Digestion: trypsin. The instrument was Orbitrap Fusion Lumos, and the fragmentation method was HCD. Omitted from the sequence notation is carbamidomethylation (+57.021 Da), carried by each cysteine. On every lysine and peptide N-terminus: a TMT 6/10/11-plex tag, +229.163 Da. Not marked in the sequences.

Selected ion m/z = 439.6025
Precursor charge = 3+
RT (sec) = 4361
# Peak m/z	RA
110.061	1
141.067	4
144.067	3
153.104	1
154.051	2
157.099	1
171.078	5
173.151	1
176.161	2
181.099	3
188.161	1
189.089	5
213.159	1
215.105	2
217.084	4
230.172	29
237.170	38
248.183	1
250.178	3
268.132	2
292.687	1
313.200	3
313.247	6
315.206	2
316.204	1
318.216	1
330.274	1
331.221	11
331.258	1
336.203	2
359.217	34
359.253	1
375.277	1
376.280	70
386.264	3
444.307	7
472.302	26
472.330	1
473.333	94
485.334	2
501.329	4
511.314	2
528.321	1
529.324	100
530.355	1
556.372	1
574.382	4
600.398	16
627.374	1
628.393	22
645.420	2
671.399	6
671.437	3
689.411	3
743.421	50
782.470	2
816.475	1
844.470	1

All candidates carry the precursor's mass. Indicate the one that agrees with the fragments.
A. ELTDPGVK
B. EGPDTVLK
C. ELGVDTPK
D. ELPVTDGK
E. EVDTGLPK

C, peptide ELGVDTPK.

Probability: 99%
Interpreted peaks: 529.324 b3, 473.333 y2, 376.280 y1, 743.421 b5, 237.170 y2++, 359.217 b1, 230.172 cleaved tag, 472.302 b2, 628.393 b4, 600.398 a4, 331.221 a1, 444.307 a2, 671.399 y4-H2O, 189.089 internal-DT-CO, 574.382 y3, 501.329 a3, 217.084 internal-DT, 689.411 y4, 336.203 y4-H2O++, 511.314 b3-H2O, 215.105 internal-VD, 359.253 y1-NH3, 556.372 y3-H2O, 157.099 internal-GV, 816.475 a6, 844.470 b6